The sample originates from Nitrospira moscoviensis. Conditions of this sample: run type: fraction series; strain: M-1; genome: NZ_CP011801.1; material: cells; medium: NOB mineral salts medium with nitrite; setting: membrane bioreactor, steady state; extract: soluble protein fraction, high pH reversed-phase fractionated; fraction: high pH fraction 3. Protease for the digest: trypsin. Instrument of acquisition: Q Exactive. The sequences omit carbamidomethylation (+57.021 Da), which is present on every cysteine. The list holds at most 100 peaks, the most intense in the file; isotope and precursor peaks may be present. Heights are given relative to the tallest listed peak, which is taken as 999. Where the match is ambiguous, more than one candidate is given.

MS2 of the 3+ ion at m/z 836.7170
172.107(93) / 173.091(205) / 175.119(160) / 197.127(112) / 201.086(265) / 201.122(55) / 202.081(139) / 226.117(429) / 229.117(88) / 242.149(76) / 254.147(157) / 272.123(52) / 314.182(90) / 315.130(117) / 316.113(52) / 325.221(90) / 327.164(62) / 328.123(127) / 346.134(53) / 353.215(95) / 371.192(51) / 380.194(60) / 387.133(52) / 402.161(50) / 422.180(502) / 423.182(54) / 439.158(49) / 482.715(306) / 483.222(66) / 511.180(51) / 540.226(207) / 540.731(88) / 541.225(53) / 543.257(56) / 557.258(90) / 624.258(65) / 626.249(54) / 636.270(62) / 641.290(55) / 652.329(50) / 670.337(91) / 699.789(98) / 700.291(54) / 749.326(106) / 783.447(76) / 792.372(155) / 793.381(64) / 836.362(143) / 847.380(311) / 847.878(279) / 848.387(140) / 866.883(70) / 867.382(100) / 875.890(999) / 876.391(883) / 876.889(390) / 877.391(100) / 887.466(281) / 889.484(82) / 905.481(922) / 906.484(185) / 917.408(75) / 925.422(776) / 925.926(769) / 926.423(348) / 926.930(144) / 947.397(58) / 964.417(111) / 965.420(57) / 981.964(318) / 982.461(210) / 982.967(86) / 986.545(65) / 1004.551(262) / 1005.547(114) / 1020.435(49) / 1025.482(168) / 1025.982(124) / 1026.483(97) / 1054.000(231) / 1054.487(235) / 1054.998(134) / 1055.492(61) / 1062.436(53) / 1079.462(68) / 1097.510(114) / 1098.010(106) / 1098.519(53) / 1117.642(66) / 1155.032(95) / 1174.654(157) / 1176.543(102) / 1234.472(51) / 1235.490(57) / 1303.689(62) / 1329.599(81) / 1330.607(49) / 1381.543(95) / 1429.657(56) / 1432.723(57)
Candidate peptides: {"AENSGSIVGPVVFGDDGDRVDCSR": 0.99}
PTMs: only the fixed ones; Monoisotopic mass: 2507.1347 Da; Mass error: -2.2 ppm; Backbone bonds with an ion: 17 of 23; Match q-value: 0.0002; Species: Nitrospira moscoviensis; Measured neutral mass: 2507.129 Da; Stretches of unproven order: A1-E2, P10-V11, G14-D15, G17-D18, V20-D21, C22-S23
Matched peaks: 173.091 a2, 175.119 y1, 197.127 internal-PV, 201.086 b2, 201.122 internal-SI, 202.081 internal-NS, 254.147 internal-VGP, 315.130 b3, 346.134 internal-NSGS, 353.215 internal-VGPV, 402.161 b4, 422.180 y3, 423.182 y3 M+1, 482.715 y8^2, 540.226 y9^2, 540.731 y9^2 M+1, 626.249 y11^2, 636.270 y5, 641.290 b7-18, 699.789 y12^2, 700.291 y12^2 M+1, 749.326 y13^2, 792.372 y6, 793.381 y6 M+1, 847.380 y15^2, 847.878 y15^2 M+1, 848.387 y15^2 M+2, 866.883 y16-18^2, 867.382 y16-17^2, 875.890 y16^2, 876.391 y16^2 M+1, 876.889 y16^2 M+2, 877.391 y16^2 M+3, 925.422 y17^2, 925.926 y17^2 M+1, 926.423 y17^2 M+2, 926.930 y17^2 M+3, 947.397 y8-17, 964.417 y8, 965.420 y8 M+1, 981.964 y18^2, 982.461 y18^2 M+1, 982.967 y18^2 M+2, 1025.482 y19^2, 1025.982 y19^2 M+1, 1026.483 y19^2 M+2, 1054.000 y20^2, 1062.436 y9-17, 1079.462 y9, 1097.510 y21^2, 1098.010 y21^2 M+1, 1098.519 y21^2 M+2, 1234.472 y11-17, 1381.543 y12-17